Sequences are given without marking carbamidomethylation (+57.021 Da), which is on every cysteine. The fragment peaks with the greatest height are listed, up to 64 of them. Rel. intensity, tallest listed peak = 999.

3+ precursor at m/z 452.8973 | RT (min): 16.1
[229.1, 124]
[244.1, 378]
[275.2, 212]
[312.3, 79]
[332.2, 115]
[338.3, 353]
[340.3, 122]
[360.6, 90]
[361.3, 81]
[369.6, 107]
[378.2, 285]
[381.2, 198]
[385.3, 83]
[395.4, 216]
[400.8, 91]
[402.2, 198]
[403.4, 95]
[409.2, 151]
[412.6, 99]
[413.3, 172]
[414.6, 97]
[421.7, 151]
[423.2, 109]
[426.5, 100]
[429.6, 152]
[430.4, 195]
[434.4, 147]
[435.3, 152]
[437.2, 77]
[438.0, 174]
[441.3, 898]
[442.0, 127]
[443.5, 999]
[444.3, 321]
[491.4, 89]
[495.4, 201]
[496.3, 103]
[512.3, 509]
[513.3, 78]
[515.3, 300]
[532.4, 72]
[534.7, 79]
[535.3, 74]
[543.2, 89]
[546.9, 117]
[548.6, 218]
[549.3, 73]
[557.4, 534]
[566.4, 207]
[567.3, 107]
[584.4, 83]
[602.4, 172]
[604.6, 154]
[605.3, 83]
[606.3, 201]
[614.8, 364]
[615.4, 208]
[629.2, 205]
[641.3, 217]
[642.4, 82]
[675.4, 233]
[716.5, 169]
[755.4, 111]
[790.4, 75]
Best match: KCILSNEMHPK (confidence 0.99)
Modifications: only the fixed ones; Chemical formula: C57H97N17O17S2; Mass error: +0.8 ppm; Matched intensity: 33%; Backbone bonds with an ion: 9 of 10; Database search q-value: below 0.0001; Order not shown by the fragments: P10-K11
Marked peaks: 557.4 b9²⁺, 512.3 y4, 244.1 y2, 614.8 y10²⁺, 515.3 b4, 378.2 y6²⁺, 641.3 y5, 402.2 b3, 381.2 y3, 602.4 b5, 716.5 b6, 421.7 y7²⁺, 755.4 y6, 423.2 b7²⁺, 642.4 y5+i, 312.3 y5-H2O²⁺, 534.7 y9²⁺, 513.3 y4+i

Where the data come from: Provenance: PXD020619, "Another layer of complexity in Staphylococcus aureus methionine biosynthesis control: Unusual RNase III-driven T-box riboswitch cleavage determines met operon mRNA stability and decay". Source organism: Staphylococcus aureus subsp. aureus str. Newman. Conditions of this sample: strain: Newman; material: cells; medium: chemically defined medium without methionine; treatment: methionine addition after methionine deprivation; dose: 10 mM methionine; time: 240 min after methionine addition; method: Orbitrap Elite, label-free. Protease: trypsin. Fragmentation was carried out by CID. Expect fragment mass errors of up to 0.5 m/z.